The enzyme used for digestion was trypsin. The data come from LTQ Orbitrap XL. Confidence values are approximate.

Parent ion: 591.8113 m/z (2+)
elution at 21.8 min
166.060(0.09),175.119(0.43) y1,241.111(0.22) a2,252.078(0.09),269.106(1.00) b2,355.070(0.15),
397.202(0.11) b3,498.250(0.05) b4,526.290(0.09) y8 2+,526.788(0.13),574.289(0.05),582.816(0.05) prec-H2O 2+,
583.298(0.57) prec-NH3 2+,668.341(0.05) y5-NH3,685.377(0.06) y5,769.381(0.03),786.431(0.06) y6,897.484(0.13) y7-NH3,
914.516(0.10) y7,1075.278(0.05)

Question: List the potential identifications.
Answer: MHKTPEQRR
ID confidence: confident